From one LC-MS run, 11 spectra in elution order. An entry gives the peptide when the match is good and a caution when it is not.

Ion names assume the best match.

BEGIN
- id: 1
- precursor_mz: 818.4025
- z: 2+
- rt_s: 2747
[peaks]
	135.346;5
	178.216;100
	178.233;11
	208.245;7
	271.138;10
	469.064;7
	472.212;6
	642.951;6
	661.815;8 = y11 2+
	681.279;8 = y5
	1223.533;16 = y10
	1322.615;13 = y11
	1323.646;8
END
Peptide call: AK[GG]VGELKDDDFER (confidence 0.90)

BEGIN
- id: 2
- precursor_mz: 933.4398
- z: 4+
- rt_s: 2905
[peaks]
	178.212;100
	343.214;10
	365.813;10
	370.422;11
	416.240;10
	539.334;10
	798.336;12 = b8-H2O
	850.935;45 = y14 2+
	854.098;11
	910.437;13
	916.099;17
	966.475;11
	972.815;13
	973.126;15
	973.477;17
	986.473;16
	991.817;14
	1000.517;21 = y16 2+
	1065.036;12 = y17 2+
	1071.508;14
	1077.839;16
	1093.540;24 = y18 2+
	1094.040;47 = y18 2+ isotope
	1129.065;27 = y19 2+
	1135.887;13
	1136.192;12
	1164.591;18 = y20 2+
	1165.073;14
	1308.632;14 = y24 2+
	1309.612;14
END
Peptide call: EPTSSEQGGLEGSGSAAGEGK[GG]PALSEEERQEQTKR (confidence 0.60)

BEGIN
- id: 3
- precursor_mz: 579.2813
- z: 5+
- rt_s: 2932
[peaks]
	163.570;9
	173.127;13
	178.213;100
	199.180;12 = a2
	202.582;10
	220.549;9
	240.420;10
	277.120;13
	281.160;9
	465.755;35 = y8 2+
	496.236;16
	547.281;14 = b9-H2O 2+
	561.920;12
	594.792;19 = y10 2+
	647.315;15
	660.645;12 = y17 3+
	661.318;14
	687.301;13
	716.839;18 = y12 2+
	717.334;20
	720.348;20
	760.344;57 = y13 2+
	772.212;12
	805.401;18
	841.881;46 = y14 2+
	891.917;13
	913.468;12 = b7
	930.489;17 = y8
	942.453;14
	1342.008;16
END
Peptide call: LLK[GG]EGEEPTVYSDEEEPKDESARK (confidence 0.90)

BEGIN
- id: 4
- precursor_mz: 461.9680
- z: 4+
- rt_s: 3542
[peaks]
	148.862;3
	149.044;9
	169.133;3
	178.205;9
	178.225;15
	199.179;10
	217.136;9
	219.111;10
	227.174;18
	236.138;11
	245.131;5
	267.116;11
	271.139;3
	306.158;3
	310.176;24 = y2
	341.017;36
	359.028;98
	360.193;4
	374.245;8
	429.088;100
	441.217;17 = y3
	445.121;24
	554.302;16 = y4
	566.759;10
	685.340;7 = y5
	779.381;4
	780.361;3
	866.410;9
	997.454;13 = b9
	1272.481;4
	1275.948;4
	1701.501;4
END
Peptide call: MSGK[GG]HDVGAYMLMYK (confidence 0.90)

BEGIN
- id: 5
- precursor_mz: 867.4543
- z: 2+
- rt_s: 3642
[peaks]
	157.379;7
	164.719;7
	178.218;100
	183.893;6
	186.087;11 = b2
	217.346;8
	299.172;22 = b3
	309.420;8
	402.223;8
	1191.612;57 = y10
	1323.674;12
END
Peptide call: GQILMPNIGYGSNK[GG]K (confidence 0.55)

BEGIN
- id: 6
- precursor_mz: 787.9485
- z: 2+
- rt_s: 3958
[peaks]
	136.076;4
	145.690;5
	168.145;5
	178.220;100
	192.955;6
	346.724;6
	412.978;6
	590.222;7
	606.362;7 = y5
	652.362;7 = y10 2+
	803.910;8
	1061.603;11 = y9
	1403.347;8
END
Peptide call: GLTK[GG]ENLVFLAQK (confidence 0.90)

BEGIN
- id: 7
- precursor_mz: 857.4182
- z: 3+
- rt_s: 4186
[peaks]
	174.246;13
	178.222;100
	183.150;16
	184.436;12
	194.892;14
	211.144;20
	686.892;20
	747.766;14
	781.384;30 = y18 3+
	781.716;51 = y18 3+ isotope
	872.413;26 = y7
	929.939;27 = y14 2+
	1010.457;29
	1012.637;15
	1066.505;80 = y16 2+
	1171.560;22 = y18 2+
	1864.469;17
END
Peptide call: LDPILC[Carbamidomethyl]DC[Carbamidomethyl]ILEK[GG]NEQHTVMK (confidence 0.35); alternatively LDPILC[Carbamidomethyl]DC[Carbamidomethyl]ILEKNEQHTVMK[GG] (confidence 0.25)
Too few site-determining ions to place the modification firmly.

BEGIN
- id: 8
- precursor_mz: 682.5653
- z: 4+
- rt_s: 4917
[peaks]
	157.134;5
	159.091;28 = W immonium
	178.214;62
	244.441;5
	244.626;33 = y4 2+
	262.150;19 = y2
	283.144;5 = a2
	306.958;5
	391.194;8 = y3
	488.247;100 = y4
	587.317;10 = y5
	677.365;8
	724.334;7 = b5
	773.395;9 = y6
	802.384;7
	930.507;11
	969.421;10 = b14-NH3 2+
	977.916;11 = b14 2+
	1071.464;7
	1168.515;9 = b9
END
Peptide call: YFIHYSGWNK[GG]NWDEWVPESR (confidence 0.90)

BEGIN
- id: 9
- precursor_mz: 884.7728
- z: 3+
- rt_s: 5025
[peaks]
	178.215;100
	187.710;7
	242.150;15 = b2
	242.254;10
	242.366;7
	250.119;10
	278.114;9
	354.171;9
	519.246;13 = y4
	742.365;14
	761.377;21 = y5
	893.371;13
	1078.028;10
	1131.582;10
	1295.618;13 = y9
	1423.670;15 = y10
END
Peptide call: LQQELEFLEVQEEYIK[GG]DEQK (confidence 0.90)

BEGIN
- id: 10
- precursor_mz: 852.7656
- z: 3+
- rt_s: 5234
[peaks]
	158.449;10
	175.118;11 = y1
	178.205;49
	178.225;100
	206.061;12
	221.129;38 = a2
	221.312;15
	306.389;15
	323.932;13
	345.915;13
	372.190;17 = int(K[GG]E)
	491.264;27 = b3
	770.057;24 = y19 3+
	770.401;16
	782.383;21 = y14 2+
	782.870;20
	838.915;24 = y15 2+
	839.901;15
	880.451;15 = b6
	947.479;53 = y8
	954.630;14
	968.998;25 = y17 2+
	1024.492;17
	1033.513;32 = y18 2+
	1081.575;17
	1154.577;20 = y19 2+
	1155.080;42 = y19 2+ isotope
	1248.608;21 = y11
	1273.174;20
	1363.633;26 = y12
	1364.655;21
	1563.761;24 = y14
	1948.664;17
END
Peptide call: TFK[GG]EFLLSLDDSVDETEAVKR (confidence 0.90)

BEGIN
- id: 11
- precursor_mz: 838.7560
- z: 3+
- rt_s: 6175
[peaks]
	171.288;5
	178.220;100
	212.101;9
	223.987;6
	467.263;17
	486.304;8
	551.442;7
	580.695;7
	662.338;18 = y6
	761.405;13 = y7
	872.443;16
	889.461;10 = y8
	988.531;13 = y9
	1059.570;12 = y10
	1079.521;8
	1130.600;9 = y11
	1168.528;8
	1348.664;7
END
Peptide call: AGDFK[GG]TGVAFFEAAVQVGTEDLK (confidence 0.90)

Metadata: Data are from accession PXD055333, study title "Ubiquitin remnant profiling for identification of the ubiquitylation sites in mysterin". The biological source of the sample is Homo sapiens. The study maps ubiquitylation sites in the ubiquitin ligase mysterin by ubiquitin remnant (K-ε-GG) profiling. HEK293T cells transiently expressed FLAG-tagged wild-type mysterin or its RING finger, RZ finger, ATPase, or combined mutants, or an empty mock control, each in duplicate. The sample: strain: HEK293T; material: cells; genotype: mysterin RING finger mutant (H4014N) overexpression; extract: K-ε-GG ubiquitin remnant peptide enrichment. Enzymatic digestion was performed using trypsin. For these measurements the instrument was Orbitrap Fusion Lumos and fragmentation was done by HCD.